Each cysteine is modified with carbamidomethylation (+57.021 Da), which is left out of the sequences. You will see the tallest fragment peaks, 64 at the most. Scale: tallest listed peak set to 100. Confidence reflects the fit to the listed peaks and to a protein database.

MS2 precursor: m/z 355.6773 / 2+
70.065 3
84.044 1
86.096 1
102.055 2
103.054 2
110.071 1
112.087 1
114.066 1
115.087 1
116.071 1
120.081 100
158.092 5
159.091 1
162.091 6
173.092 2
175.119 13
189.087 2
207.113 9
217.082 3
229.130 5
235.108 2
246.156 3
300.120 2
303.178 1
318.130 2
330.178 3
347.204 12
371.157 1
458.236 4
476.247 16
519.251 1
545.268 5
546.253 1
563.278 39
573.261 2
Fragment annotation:
120.081 → immonium F
207.113 → a2+
235.108 → b2+
458.236 → y5-H2O+
476.247 → y5+
545.268 → y6-H2O+
546.253 → y6-NH3+
563.278 → y6+
Assignment: FSGSNAK - 25% or TSSSTAR with an M+1 precursor - 20% or FGSSNAK - 10%

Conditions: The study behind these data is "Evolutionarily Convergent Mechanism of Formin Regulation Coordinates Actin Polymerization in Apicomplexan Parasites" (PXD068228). The origin of the sample is Toxoplasma gondii ME49. Recorded for this sample: strain: ME49; extract: in-gel tryptic digest. The proteins underwent trypsin digestion. These spectra were measured on Orbitrap Eclipse.